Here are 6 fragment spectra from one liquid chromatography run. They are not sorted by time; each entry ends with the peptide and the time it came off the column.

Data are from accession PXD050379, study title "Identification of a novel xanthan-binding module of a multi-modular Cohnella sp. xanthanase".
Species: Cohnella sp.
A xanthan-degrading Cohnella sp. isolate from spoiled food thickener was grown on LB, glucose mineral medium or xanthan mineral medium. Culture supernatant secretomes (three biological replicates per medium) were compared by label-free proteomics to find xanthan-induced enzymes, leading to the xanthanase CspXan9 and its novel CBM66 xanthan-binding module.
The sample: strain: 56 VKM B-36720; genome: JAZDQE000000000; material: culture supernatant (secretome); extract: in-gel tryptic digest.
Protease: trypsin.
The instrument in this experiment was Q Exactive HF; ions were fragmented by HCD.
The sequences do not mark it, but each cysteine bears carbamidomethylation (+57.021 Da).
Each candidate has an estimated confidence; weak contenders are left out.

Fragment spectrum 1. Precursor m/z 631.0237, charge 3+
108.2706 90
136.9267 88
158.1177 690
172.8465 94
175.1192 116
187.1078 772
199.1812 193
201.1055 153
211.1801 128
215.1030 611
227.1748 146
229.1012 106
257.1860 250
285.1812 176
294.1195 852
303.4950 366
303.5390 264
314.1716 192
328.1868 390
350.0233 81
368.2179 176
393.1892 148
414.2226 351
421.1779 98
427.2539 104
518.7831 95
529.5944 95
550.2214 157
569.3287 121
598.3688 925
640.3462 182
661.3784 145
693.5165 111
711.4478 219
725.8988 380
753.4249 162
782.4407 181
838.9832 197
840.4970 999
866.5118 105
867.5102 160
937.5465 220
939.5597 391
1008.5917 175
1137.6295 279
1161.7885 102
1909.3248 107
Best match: DVLIEAIEAALISSYKR
Est. probability: 0.99
Annotated peaks: y1 175.12; a2 187.11; b2 215.10; internal-IEA 314.17; b3 328.19; internal-LIEA 427.25; y5 640.35; y12^2 661.38; y13^2 725.90; y6 753.42; y14^2 782.44; y15^2 838.98; y7 866.51; y8 937.55; y9 1008.59; y10 1137.63
tR = 69.0 min

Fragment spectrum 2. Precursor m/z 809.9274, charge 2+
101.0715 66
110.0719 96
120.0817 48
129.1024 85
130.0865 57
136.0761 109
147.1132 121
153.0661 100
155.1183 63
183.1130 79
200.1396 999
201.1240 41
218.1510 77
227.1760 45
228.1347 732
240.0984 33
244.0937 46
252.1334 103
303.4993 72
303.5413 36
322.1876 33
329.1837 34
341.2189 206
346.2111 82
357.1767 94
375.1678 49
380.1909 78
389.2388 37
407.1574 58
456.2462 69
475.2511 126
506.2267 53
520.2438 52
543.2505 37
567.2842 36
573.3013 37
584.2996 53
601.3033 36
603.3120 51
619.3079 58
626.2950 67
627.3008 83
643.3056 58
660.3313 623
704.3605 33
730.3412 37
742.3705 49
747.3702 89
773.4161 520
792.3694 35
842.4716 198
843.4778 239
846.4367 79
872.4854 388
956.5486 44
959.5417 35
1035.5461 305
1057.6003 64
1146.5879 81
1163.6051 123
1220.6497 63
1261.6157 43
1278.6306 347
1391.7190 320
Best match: NILDQYVIGQEQAK
Est. probability: 0.99
Annotated peaks: Q immonium 101.07; y1-H2O 129.10; y1-NH3 130.09; Y immonium 136.08; y1 147.11; a2 200.14; y2-NH3 201.12; y2 218.15; internal-IL 227.18; b2 228.13; internal-DQ 244.09; y3-NH3 329.18; b3 341.22; y3 346.21; internal-LDQ 357.18; internal-DQY 407.16; b4 456.25; y4 475.25; internal-DQYV 506.23; internal-LDQY 520.24; b5-NH3 567.28; y10-H2O^2 573.30; b5 584.30; y5 603.31; y6-NH3 643.31; y6 660.33; b6-NH3 730.34; b6 747.37; y7 773.42; b7 846.44; y8 872.49; y9 1035.55; y10-NH3 1146.59; y10 1163.61; y11-NH3 1261.62; y11 1278.63; y12 1391.72
tR = 51.4 min

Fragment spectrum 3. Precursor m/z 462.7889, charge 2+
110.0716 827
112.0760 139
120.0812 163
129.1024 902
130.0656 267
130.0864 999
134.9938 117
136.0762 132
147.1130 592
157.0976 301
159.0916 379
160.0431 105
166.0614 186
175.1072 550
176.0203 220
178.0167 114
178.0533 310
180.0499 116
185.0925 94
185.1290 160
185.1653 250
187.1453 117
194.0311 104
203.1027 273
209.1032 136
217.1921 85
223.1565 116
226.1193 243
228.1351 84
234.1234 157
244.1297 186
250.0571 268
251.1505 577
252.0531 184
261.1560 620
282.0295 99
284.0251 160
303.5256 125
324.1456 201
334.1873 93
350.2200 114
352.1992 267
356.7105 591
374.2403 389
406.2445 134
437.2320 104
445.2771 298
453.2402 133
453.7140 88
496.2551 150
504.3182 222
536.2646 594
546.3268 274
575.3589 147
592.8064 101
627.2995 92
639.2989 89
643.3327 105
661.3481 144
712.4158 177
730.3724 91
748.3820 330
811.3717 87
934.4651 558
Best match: LVHAPFIK
Est. probability: 0.99
Annotated peaks: H immonium 110.07; F immonium 120.08; y1-H2O 129.10; y1-NH3 130.09; y1 147.11; a2 185.17; b3 350.22; y6^2 356.71; y7^2 406.24; y4 504.32; y5 575.36; y6 712.42
Another precursor seems to contribute: TTLHWSDTALNK, 3+, precursor 462.91. Ions: b2 203.10; y2 261.16; y3 374.24; y4 445.28; y5 546.33; y6 661.35; y7 748.38; y8 934.47
tR = 41.0 min

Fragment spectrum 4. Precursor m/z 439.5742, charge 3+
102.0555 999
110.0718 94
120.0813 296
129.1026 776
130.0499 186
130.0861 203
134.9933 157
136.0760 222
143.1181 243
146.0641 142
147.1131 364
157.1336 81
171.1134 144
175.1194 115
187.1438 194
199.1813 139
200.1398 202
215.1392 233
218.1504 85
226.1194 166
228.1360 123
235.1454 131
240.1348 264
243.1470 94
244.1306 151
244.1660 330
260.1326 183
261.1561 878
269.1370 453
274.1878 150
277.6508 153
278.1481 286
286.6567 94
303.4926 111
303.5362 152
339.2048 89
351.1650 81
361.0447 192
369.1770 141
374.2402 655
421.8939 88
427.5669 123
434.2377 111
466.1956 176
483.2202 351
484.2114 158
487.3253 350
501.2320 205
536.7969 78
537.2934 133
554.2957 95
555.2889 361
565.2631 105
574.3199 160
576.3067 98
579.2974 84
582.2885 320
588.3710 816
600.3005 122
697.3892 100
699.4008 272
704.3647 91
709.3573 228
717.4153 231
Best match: EKENVETLINK
Est. probability: 0.99
Annotated peaks: a1 102.06; y1-H2O 129.10; y1-NH3 130.09; y1 147.11; internal-TL-CO 187.14; internal-IN-CO 200.14; internal-TL 215.14; internal-IN 228.14; b2-H2O 240.13; y2-H2O 243.15; y2-NH3 244.13; y4^2 244.17; y2 261.16; b3-H2O 369.18; y3 374.24; b4-H2O 483.22; y4 487.33; b4 501.23; b5-H2O 582.29; y5 588.37; b5 600.30; y6-H2O 699.40; y6 717.42
tR = 36.8 min

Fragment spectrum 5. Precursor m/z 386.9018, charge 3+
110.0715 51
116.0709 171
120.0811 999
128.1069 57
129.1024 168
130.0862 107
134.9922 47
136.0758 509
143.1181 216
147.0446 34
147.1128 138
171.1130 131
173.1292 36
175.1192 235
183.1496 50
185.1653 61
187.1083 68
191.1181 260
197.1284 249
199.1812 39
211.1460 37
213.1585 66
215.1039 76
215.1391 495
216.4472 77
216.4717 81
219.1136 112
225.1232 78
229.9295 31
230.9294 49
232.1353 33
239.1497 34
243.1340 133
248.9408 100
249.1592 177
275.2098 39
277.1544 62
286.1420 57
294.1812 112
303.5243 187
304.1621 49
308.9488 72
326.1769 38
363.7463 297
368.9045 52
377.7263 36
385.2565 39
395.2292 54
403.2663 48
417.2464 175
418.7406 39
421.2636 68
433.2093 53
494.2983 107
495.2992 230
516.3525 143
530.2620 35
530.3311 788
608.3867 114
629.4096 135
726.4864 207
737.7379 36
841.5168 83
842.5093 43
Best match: FAVDPLLQKK
Est. probability: 0.90
Not ruled out: FAVDPILQKK 0.05
These differ only by I and L, which have the same mass.
Annotated peaks for the leading candidate: F immonium 120.08; y1-H2O 129.10; y1-NH3 130.09; y1 147.11; a2 191.12; b2 219.11; y2 275.21; internal-AVD 286.14; y6^2 363.75; y3-H2O 385.26; y3 403.27; y7^2 421.26; b4 433.21; y4 516.35; b5 530.26; y6 726.49; y7 841.52
tR = 45.1 min

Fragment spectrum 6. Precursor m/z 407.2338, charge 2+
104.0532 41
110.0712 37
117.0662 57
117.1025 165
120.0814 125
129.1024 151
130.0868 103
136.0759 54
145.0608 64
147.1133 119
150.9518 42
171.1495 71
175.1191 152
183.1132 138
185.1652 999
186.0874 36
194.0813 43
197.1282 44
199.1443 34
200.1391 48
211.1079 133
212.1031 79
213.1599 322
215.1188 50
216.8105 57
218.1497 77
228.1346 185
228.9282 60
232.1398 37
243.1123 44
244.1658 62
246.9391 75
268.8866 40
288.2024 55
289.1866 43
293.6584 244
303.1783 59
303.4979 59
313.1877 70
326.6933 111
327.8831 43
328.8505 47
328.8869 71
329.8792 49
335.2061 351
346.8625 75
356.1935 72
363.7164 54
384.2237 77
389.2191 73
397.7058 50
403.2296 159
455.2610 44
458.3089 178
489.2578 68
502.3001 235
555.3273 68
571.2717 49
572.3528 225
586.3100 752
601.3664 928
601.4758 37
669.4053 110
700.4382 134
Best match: SGPNGILR
Est. probability: 0.99
Annotated peaks: a2 117.07; b2 145.06; y1 175.12; y2 288.20; y6-NH3^2 326.69; y6^2 335.21; y7^2 363.72; y4 458.31; y5-NH3 555.33; y5 572.35; y6 669.41
tR = 34.1 min